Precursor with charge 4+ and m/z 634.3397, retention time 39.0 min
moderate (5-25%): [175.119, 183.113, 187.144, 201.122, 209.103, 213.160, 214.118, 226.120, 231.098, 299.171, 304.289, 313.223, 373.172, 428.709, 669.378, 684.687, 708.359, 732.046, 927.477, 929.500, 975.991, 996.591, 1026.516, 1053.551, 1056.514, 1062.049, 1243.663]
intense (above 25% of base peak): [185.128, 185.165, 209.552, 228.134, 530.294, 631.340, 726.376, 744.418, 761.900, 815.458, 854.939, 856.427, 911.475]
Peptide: AGVIAATELWAHAADKNALTPQGTK
Estimated probability: 99%
Elemental formula: C112H180N32O35
Error: +0.3 ppm
Cleavages seen: 15 of 24
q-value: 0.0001
Protein: Putative carbonyl reductase 1 (TGGT1_290890, S7W4F8)
Position in protein: 308-332
Organism: Toxoplasma gondii
Neutral mass: 2533.330 Da
Marked peaks:
530.294 → y5
631.340 → y6
744.418 → y7
815.458 → y8
929.500 → y9
1243.663 → y12
726.376 → y14^2+
761.900 → y15^2+
854.939 → y16^2+
911.475 → y17^2+
975.991 → y18^2+
1026.516 → y19^2+
684.687 → y19^3+
1062.049 → y20^2+
708.359 → y20^3+
732.046 → y21^3+
228.134 → b3
1053.551 → y20-NH3^2+
185.128 → int. IA
185.165 → int. VI-CO
209.103 → int. AH
213.160 → int. VI
226.120 → int. PQ
231.098 → int. TE
299.171 → int. NAL
373.172 → int. AATE

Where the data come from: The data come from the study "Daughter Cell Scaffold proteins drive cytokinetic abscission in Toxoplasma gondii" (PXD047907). Sample origin: Toxoplasma gondii GT1. Conditions of this sample: material: tachyzoites. The digesting enzyme was trypsin. Mass spectrometer: Q Exactive.